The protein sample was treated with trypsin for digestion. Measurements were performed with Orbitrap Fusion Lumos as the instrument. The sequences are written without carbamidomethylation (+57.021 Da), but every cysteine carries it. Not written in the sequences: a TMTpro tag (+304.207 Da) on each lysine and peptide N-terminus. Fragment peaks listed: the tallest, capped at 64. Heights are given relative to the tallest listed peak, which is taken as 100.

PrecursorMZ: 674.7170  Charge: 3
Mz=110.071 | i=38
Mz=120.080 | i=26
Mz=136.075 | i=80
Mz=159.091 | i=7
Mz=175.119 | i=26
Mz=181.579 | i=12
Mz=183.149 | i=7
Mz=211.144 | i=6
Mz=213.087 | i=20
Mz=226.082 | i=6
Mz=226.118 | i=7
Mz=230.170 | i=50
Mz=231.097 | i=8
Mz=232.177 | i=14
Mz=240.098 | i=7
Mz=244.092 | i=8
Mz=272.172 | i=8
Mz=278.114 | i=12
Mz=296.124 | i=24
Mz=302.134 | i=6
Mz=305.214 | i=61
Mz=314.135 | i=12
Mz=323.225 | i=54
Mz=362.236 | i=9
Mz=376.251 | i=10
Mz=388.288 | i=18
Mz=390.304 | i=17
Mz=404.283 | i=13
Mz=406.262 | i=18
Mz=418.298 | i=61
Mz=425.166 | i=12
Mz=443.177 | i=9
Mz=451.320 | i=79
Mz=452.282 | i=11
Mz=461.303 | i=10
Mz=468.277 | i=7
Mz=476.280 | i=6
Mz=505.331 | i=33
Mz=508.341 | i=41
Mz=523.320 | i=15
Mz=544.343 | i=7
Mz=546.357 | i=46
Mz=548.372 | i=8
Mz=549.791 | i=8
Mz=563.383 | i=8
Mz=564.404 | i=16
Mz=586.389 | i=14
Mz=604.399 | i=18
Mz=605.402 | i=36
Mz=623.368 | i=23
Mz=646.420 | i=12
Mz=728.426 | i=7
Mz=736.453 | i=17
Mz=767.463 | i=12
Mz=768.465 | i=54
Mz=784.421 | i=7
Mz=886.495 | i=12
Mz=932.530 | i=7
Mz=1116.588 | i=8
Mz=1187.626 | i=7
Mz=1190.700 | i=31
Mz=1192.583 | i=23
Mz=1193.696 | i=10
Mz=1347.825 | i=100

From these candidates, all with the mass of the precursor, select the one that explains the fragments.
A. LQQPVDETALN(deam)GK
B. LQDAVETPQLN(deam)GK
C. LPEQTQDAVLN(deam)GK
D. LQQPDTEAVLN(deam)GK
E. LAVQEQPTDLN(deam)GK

Candidate D, LQQPDTEAVLN(deam)GK. Matched b and y ion counts: 6 for A, 6 for B, 7 for C, 9 for D and 5 for E.

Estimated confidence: 99%
Ions assigned: PDT-H2O internal (296.124), TEA internal (302.134), cleaved tag (305.214), PDT internal (314.135), a1 (390.304), b1 (418.298), PDTE internal (443.177), y1 (451.320), y2 (508.341), b2 (546.357), y3 (623.368), a3 (646.420), y4 (736.453), b5 (886.495), b7 (1116.588), b8 (1187.626)